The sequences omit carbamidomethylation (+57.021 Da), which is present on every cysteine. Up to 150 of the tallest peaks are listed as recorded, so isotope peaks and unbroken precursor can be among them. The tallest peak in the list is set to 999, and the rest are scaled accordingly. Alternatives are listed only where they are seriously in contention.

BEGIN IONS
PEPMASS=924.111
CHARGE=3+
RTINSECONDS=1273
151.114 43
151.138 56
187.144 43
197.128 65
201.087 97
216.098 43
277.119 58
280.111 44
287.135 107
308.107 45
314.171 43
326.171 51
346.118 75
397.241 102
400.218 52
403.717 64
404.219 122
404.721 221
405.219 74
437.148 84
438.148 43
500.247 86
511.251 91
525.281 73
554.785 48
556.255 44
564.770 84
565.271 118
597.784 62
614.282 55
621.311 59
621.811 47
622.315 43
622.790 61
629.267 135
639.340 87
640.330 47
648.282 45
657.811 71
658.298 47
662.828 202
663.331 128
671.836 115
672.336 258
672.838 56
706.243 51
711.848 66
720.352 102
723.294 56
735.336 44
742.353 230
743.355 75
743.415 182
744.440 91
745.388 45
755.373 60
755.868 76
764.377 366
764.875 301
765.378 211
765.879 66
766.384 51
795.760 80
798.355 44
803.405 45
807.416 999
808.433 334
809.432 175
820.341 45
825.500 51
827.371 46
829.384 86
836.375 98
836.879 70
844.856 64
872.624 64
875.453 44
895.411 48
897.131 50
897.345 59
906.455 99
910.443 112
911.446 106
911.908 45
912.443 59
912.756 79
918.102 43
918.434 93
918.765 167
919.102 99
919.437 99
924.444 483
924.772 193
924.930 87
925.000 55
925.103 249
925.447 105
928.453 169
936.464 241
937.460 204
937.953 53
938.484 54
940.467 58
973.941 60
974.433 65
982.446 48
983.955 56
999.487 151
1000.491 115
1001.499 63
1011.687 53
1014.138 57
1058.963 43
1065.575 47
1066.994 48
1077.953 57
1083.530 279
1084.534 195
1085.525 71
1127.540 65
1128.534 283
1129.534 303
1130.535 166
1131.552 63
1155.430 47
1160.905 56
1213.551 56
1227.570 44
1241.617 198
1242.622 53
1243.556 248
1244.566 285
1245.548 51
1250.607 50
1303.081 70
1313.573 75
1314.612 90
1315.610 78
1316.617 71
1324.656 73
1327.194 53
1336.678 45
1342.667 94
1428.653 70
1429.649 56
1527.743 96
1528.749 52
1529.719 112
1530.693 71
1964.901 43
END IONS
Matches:
- AYHEQLSVAEITNACFEPANQM[Oxidation]VK[Label:2H(4)] [almost certain]
Modified residues: oxidation on M22 and a SILAC label on K24
Formula: C119H180[2H]4N32O40S2
Backbone bonds with an ion: 14 of 23
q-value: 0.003
Interpreted peaks:
151.138  y1
201.087  internal-AE
216.098  internal-TN
277.119  internal-FE
280.111  internal-CF-CO
287.135  internal-TNA
308.107  internal-CF
314.171  internal-AEI
346.118  internal-NAC
397.241  y3
400.218  internal-ITNA
404.219  y7^2
437.148  internal-CFE
438.148  internal-CFE iso1
500.247  b9^2
556.255  b10-NH3^2
564.770  b10^2
565.271  b10^2 iso1
621.311  b11^2
621.811  b11^2 iso1
622.315  b11^2 iso2
629.267  b5
639.340  y5
657.811  y11^2
662.828  b12-H2O^2
663.331  b12-H2O^2 iso1
671.836  b12^2
742.353  b6
743.355  b6 iso1
755.373  b14-H2O^2
755.868  b14-NH3^2
764.377  b14^2
764.875  b14^2 iso1
765.378  b14^2 iso2
765.879  b14^2 iso3
829.384  b7
910.443  b8-H2O
911.446  b8-H2O iso1
912.443  b8-H2O iso2
918.102  p-H2O^3
918.434  p-NH3^3
918.765  p-NH3^3 iso1
919.102  p-NH3^3 iso2
919.437  p-NH3^3 iso3
928.453  b8
973.941  b17-NH3^2
982.446  b17^2
999.487  b9
1000.491  b9 iso1
1001.499  b9 iso2
1128.534  b10
1129.534  b10 iso1
1130.535  b10 iso2
1241.617  b11
1242.622  b11 iso1
1250.607  y11-CH4SO
1314.612  y11
1315.610  y11 iso1
1316.617  y11 iso2
1324.656  b12-H2O
1342.667  b12
1428.653  y12
1429.649  y12 iso1
1527.743  b14
1528.749  b14 iso1

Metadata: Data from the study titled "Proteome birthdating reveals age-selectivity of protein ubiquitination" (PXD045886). Source organism: Homo sapiens. The sample: treatment: vehicle (DMSO). The proteins were cleaved with trypsin. The mass spectrometer used was Orbitrap Fusion Lumos, with HCD as the fragmentation method.